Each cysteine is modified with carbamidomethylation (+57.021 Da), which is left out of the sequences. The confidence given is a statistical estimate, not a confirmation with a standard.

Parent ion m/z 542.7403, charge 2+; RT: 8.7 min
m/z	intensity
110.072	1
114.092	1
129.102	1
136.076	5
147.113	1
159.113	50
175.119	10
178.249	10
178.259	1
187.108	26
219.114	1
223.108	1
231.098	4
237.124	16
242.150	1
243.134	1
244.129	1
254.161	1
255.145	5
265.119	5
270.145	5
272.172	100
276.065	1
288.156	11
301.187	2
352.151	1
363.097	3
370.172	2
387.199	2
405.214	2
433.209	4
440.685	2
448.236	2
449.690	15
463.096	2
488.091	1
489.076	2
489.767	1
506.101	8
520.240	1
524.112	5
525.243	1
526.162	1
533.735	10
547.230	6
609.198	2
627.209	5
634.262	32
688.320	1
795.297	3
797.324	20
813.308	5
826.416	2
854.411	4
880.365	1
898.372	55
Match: SVTYSCDPR
Certainty: high
Mods: only the fixed ones; Calculated mass: 1083.4655 Da; Mass error: +0.5 ppm; Explained intensity: 86%; Backbone bonds with an ion: 7 of 8; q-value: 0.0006; Taxon: Homo sapiens; Precursor neutral mass: 1083.466 Da; Specificity: one end was not made by the enzyme
Peak labels:
110.072	1	?
114.092	1	?
129.102	1	?
136.076	5	immonium Y
147.113	1	?
159.113	50	a2
175.119	10	y1
178.249	10	?
178.259	1	?
187.108	26	b2
219.114	1	?
223.108	1	?
231.098	4	?
237.124	16	internal TY-CO
242.150	1	?
243.134	1	?
244.129	1	?
254.161	1	y2-H2O
255.145	5	y2-NH3
265.119	5	internal TY
270.145	5	b3-H2O
272.172	100	y2
276.065	1	internal CD
288.156	11	b3
301.187	2	?
352.151	1	internal TYS
363.097	3	internal SCD
370.172	2	y3-NH3
387.199	2	y3
405.214	2	?
433.209	4	b4-H2O
440.685	2	y7-H2O 2+
448.236	2	?
449.690	15	y7 2+
463.096	2	?
488.091	1	?
489.076	2	?
489.767	1	?
506.101	8	?
520.240	1	b5-H2O
524.112	5	?
525.243	1	?
526.162	1	internal YSCD
533.735	10	prec-H2O 2+
547.230	6	y4
609.198	2	?
627.209	5	?
634.262	32	y5
688.320	1	?
795.297	3	b7-H2O
797.324	20	y6
813.308	5	b7
826.416	2	?
854.411	4	?
880.365	1	y7-H2O
898.372	55	y7

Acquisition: Taxonomy: Homo sapiens. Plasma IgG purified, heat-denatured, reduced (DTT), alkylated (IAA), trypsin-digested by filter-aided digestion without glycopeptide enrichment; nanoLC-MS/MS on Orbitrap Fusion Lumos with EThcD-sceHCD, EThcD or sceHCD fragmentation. Recorded for this sample: material: blood plasma IgG; clinical group: healthy control. Digestion: trypsin. Mass spectrometer Orbitrap Fusion Lumos, fragmentation HCD.